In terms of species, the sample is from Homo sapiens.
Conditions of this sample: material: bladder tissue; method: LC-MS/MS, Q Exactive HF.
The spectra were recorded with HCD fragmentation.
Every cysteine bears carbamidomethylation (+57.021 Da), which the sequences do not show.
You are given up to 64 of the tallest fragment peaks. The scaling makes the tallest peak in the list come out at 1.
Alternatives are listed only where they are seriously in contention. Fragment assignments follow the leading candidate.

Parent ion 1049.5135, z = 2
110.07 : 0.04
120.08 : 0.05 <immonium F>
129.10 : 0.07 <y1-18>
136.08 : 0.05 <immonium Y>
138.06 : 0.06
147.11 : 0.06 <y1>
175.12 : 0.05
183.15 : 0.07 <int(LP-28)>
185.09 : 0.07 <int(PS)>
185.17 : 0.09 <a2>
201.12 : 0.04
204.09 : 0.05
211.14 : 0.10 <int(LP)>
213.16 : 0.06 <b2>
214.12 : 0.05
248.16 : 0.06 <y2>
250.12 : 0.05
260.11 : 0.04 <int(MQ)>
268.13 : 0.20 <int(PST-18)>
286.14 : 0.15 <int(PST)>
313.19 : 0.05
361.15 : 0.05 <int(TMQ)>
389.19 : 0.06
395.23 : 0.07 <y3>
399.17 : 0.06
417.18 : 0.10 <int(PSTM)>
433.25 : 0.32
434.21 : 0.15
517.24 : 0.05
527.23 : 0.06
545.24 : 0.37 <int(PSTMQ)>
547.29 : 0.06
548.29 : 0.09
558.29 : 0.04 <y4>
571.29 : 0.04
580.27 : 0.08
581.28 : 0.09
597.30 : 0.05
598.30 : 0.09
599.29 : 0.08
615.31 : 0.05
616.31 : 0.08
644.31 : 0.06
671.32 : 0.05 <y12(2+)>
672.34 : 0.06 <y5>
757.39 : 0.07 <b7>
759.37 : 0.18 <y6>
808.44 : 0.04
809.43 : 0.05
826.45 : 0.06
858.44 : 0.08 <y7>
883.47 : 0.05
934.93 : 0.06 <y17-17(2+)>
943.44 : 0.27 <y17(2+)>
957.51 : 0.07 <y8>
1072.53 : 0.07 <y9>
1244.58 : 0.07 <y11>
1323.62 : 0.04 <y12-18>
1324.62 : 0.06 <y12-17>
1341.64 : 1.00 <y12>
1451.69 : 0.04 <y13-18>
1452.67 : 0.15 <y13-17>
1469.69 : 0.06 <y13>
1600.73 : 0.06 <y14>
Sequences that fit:
  VLPSTMQPGDDVVSNYFTK [0.99]
PTMs: none | Chemical formula: C93H144N22O31S | Theoretical neutral mass: 2097.0089 Da | Precursor mass error: +1.7 ppm | Cleavages seen: 14 of 18 | Neutral mass: 2097.012 Da | Order taken from the database: V1-L2, P3-T5, G9-D10